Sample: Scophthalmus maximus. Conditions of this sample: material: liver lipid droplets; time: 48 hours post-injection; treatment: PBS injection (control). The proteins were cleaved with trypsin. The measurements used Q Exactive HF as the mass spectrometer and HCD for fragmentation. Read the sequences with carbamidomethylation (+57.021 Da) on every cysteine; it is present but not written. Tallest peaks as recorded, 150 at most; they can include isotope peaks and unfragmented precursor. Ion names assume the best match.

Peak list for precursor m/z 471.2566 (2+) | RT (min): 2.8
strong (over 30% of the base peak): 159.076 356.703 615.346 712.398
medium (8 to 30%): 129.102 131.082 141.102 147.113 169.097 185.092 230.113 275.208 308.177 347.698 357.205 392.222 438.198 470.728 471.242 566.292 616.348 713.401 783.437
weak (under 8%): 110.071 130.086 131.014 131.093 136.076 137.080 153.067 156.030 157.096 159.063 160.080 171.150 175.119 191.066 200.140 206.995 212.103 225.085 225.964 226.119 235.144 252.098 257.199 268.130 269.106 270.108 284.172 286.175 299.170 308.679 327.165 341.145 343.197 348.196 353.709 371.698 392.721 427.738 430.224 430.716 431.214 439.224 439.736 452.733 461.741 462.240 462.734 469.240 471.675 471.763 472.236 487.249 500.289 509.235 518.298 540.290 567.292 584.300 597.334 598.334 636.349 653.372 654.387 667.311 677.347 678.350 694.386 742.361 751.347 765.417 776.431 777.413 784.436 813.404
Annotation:
y_1 +K: 147.113
y_2 +K: 275.208
y_5 +GAD: 518.298
y_6 +P: 615.346
y_6++: 308.177
y_7 +P: 712.398
y_7++: 356.703
y_8 +A: 783.437
y_8++: 392.222
y_9++ +A: 427.738
b_2 +SA: 159.076
b_3 +A: 230.113
b_4 +P: 327.165
b_8: 667.311
y_1-H2O: 129.102
y_1-NH3: 130.086
y_2-H2O: 257.199
y_6-H2O: 597.334
y_6-H2O++: 299.170
y_7-H2O: 694.386
y_7-H2O++: 347.698
b_3-H2O: 212.103
a_2: 131.082
int(AP-CO): 141.102
int(AP): 169.097
int(PGA): 226.119
int(PGAD): 341.145
int(PPGAD): 438.198
int(PGADK): 469.240
int(PPGADK): 566.292
b_2 M+1: 160.080
y_6++ M+1: 308.679
y_7-H2O++ M+1: 348.196
y_7++ M+1: 357.205
y_8++ M+1: 392.721
int(PPGADK) M+1: 567.292
y_6-H2O M+1: 598.334
y_6 M+1: 616.348
y_7 M+1: 713.401
y_8 M+1: 784.436
Putative peptide: SAAPPGADKK, confident
Theoretical neutral mass: 940.4978 Da | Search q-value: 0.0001